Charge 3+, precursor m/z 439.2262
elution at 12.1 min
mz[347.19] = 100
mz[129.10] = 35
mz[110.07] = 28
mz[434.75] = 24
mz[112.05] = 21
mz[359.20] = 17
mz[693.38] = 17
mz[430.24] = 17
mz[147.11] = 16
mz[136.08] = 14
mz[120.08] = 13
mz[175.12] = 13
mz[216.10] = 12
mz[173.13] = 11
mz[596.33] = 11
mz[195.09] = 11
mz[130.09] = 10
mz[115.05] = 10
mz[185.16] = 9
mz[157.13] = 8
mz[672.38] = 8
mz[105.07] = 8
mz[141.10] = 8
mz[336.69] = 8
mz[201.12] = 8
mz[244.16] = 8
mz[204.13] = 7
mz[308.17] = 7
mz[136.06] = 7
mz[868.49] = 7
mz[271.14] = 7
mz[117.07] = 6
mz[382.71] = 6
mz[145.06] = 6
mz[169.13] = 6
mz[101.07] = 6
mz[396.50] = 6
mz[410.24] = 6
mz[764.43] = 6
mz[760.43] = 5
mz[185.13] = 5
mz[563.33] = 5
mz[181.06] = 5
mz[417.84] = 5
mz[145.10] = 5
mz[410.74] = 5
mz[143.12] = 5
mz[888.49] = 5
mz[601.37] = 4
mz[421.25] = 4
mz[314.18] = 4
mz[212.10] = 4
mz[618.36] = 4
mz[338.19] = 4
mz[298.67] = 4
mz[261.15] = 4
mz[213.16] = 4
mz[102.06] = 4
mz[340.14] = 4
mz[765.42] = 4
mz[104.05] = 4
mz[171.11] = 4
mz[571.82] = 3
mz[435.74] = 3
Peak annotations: {"a2": 117.07, "b2": 145.06, "y1": 175.12, "y5++": 336.69, "y3": 359.20, "y4": 430.24, "y7++": 434.75, "y5": 672.38, "y7": 868.49}
Peptide: GSDSTPVK(gg)APSR, probability 0.99
Modified residues: a diglycine remnant of ubiquitin on K8 | Formula: C53H90N18O21 | Calculated mass: 1314.6528 Da | Error: +3.0 ppm | Intensity explained: 17% | Cleavages seen: 6 of 11 | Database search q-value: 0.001 | Neutral mass: 1314.657 Da

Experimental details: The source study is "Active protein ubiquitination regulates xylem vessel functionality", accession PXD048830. The sample originates from Arabidopsis thaliana. Urea lysis, filter-aided trypsin digestion, K-ε-GG immunoaffinity enrichment of ubiquitinated peptides, label-free; EASY-nLC 1200 C18 115 min gradient, Q Exactive Plus, data-dependent TOP15. Sample conditions: material: seedling; treatment: dexamethasone (DEX); dose: 10 uM; time: 6 h; medium: Murashige and Skoog medium; extract: ubiquitin remnant (K-ε-GG) peptide immunoprecipitation. The peptides come from proteins digested with trypsin. Fragment spectra were generated by HCD and measured on Q Exactive Plus.